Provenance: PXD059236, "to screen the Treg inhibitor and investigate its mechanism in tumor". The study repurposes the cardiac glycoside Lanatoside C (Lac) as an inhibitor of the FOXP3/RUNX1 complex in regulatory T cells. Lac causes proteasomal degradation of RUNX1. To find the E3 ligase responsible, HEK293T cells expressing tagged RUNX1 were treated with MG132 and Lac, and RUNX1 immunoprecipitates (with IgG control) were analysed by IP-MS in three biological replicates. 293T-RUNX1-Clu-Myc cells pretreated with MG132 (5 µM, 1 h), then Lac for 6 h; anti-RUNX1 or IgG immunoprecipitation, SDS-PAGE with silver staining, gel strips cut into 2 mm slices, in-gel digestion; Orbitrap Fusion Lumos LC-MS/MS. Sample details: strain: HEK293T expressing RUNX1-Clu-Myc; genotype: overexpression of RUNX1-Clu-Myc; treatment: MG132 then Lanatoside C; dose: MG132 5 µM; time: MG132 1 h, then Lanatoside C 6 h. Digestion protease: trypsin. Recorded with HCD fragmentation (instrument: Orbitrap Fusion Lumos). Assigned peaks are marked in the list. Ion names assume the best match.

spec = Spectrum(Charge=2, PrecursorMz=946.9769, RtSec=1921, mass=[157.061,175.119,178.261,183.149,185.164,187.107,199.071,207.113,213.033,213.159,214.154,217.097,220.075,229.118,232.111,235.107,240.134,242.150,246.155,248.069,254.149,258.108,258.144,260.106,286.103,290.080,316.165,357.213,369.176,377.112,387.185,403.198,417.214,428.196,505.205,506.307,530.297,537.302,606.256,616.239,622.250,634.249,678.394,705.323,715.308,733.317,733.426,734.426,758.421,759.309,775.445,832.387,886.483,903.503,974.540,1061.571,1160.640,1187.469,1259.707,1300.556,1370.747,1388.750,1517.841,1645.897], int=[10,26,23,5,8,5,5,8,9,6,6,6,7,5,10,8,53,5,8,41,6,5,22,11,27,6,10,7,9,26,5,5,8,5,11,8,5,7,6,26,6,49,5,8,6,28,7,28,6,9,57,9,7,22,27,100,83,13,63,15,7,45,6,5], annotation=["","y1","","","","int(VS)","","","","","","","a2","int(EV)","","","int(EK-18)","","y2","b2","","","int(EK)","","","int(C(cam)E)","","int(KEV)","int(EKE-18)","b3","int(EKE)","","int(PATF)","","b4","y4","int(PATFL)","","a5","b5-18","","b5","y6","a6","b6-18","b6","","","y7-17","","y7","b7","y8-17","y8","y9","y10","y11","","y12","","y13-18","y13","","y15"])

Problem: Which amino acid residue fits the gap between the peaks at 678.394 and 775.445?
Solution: The residue mass of proline (P) is 97.053, which matches the gap of 97.051.

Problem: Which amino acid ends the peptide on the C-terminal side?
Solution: It is arginine (R).

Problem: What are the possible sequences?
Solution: SC(cam)EKEVVSAQPATFLAR
Certainty: 99%
Probably mixed in: FSVC(cam)VLGDQQHC(cam)DEAK, charge 2, m/z 946.92; its peaks: b2 235.107, y5 622.250, y6 759.309, y10 1187.469, y11 1300.556